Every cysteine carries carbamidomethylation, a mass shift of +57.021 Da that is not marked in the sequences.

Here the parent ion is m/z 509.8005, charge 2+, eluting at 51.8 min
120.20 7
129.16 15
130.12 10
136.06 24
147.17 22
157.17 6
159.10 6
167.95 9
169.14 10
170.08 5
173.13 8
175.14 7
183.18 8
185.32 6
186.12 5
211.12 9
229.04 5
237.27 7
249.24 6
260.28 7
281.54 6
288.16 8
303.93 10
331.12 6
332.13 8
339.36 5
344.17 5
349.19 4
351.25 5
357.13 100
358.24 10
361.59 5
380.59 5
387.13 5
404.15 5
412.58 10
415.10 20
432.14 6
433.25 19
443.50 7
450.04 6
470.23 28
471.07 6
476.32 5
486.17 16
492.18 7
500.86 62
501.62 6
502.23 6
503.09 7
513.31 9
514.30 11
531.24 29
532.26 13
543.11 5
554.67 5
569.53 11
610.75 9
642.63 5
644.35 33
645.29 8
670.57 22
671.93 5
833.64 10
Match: QGYTVIPLK (confident, 99%)
Theoretical neutral mass: 1017.5859 Da; Species: Methylorubrum extorquens; Neutral mass: 1017.586 Da; Order not fixed by the main ion series: Q1-G2, V5-I6
What each peak is: [(129.16, "y1-H2O+"), (136.06, "immonium Y"), (147.17, "y1+"), (169.14, "b2-NH3+"), (186.12, "b2+"), (260.28, "y2+"), (332.13, "b3-NH3+"), (339.36, "y3-H2O+"), (349.19, "b3+"), (357.13, "y3+"), (358.24, "y3+ isotope"), (433.25, "b4-NH3+"), (500.86, "prec-H2O++"), (531.24, "b5-H2O+"), (532.26, "b5-H2O+ isotope"), (569.53, "y5+"), (644.35, "b6-H2O+"), (645.29, "b6-H2O+ isotope"), (670.57, "y6+"), (833.64, "y7+")]

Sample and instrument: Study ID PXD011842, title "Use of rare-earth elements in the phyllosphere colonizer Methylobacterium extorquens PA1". The sample material stems from Methylorubrum extorquens PA1. Recorded for this sample: strain: PA1; material: bacterial cells. enzyme=trypsin. Data were collected with HCD fragmentation on Orbitrap Fusion. Fragment masses are of low resolution, good to about 0.5 m/z.